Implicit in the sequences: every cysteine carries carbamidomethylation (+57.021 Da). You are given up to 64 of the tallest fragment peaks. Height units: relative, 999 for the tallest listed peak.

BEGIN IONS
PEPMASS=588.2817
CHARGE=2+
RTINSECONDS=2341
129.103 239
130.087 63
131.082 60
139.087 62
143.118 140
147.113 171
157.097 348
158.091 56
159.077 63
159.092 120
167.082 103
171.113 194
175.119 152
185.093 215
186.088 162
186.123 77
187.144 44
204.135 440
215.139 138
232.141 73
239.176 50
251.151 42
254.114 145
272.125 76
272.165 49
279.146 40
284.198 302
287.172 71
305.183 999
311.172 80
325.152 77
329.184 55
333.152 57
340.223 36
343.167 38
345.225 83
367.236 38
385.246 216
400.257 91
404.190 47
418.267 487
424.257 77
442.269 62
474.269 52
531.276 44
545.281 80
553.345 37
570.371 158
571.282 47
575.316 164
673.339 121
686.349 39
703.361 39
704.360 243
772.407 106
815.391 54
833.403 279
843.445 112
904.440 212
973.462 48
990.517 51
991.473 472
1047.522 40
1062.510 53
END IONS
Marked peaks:
  175.119 y1 +R
  232.141 y2 +G
  345.225 y3 +I
  474.269 y4 +E
  575.316 y5 +T
  704.360 y6 +E
  833.403 y7 +E
  904.440 y8 +A
  991.473 y9 +S
  1062.510 y10 +A
  185.093 b2 +(+42.01)-AA
  272.125 b3 +S
  158.091 y1-NH3
  686.349 y6-H2O
  815.391 y7-H2O
  973.462 y9-H2O
  167.082 b2-H2O
  254.114 b3-H2O
  325.152 b4-H2O
  157.097 a2
Shortlist:
1) (+42.01)-AASAEETEIGR, moderate, 80%
Precursor neutral mass: 1174.549 Da

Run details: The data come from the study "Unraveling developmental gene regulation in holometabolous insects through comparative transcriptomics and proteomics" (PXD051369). The sample under study is from Bombyx mori. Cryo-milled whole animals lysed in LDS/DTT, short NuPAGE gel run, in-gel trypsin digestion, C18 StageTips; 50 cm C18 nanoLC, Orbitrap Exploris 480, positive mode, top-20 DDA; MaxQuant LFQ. Recorded for this sample: material: whole animal; time: pupa, day 3 post-pupation; stage: pupa. Proteins were proteolysed with trypsin. The measurements used Orbitrap Exploris 480 as the mass spectrometer and HCD for fragmentation.